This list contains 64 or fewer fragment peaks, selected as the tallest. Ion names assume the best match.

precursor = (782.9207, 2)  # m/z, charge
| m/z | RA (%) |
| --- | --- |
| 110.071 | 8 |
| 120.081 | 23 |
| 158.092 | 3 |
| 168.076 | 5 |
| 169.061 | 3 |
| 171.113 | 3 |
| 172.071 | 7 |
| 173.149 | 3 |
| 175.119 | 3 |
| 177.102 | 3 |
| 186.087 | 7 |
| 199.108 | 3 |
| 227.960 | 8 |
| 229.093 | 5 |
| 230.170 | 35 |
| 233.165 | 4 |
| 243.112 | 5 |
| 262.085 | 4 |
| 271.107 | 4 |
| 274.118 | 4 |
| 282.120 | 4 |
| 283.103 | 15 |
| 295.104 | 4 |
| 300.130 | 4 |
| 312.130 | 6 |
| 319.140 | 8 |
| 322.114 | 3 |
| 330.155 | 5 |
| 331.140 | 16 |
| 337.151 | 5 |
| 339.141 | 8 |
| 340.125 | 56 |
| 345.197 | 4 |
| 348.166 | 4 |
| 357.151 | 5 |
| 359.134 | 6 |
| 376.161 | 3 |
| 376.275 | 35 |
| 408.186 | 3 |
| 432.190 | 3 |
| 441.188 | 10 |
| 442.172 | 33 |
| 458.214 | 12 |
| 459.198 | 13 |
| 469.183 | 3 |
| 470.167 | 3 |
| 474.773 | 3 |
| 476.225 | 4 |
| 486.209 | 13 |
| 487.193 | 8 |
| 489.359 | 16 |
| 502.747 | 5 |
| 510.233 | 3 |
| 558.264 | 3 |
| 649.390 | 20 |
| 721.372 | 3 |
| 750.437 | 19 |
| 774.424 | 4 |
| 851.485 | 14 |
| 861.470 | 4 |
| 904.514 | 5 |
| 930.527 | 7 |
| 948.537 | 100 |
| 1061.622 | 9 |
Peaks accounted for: y1 (376.275), y2 (489.359), y3 (649.390), y4 (750.437), y5 (851.485), y6 (948.537), y6++ (474.773), y7 (1061.622), b2 (186.087), b3 (300.130), b4 (357.151), y6-H2O (930.527), b2-H2O (168.076), b2-NH3 (169.061), b3-H2O (282.120), b3-NH3 (283.103), b4-H2O (339.141), b4-NH3 (340.125), b5-H2O (486.209), b5-NH3 (487.193), a2 (158.092), internal PT-CO (171.113), internal GN (172.071), internal PT (199.108), internal GNG (229.093), internal TC[+57.0215] (262.085), internal NGF (319.140), internal GNGF (376.161), imm F (120.081), tag ion (230.170)
Likeliest peptide: QGNGFIPTTC[+57.0215]LK[+229.1629]
P(correct): 99%
Mods: carbamidomethylation on C10 and a TMT 6/10/11-plex tag on K12; Calculated monoisotopic mass: 1563.8282 Da; Precursor mass error: -0.9 ppm; Explained intensity: 69%; Bond coverage: 10 of 11; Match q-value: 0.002; Species: Drosophila melanogaster; Observed mass: 1563.827 Da; Residues the ladder does not order: Q1-G2

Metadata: Species of origin: Drosophila melanogaster. Recorded for this sample: material: embryos; time: 18-24 h after egg laying; extract: anti-HA immunoprecipitation; mixed conditions: BRWD3-HA IP and Oregon-R control IP, 3 replicates each. Peptides were produced with trypsin as the protease. The instrument was Orbitrap Fusion, and the fragmentation method was HCD.